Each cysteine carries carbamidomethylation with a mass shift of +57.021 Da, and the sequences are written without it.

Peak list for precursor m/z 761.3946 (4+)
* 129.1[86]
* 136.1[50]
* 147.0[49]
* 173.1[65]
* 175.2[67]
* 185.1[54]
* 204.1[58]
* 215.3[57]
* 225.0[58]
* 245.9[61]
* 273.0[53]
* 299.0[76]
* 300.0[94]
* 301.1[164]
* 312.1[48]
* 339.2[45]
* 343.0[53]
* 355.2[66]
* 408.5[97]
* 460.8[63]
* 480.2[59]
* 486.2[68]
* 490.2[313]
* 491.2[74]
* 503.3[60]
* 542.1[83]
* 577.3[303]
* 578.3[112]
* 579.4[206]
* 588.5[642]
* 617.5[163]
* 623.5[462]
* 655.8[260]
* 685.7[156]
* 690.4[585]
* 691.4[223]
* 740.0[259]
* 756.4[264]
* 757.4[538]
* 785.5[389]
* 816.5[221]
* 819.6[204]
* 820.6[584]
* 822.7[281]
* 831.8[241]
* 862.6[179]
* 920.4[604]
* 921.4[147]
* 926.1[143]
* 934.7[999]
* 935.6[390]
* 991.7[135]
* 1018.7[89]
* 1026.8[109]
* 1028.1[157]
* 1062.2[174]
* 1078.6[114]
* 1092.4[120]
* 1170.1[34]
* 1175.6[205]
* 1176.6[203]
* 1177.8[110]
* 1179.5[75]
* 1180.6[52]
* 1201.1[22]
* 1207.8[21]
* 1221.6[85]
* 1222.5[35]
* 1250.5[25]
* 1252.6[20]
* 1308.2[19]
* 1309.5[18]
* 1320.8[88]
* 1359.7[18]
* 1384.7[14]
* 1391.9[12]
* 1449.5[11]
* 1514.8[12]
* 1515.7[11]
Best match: QRPLTTEAARKPGSSASEPSATELSPAFR, 0.90
Formula: C129H212N40O45; Calculated monoisotopic mass: 3041.5530 Da; Mass error: -1.2 ppm; Backbone bonds with an ion: 11 of 28; Protein: Proline rich 36 (Prr36, E9PV26); Location: 234-262; Taxon: Mus musculus; Measured neutral mass: 3041.549 Da
Interpreted peaks:
| m/z | ion |
|---|---|
| 175.2 | y1 |
| 245.9 | y4^2+ |
| 299.0 | b5^2+ |
| 460.8 | y8^2+ |
| 490.2 | y4 |
| 491.2 | y4 isotope |
| 577.3 | y5 |
| 578.3 | y5 isotope |
| 579.4 | b5-17 |
| 588.5 | y11^2+ |
| 623.5 | b18^3+ |
| 655.8 | b19^3+ |
| 690.4 | y6 |
| 691.4 | y6 isotope |
| 740.0 | y22^3+ |
| 785.5 | b23^3+ |
| 816.5 | y24^3+ |
| 819.6 | y7 |
| 920.4 | y8 |
| 921.4 | y8 isotope |
| 934.7 | b18^2+ |
| 991.7 | y9 |
| 1026.8 | b20^2+ |
| 1062.2 | b21^2+ |
| 1078.6 | y10 |
| 1175.6 | y11 |

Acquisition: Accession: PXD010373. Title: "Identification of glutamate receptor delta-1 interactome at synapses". Species: Mus musculus. The proteins had been digested by trypsin. Precursors were fragmented using HCD; instrument: Orbitrap Fusion Lumos. Fragment tolerance: 0.5 m/z.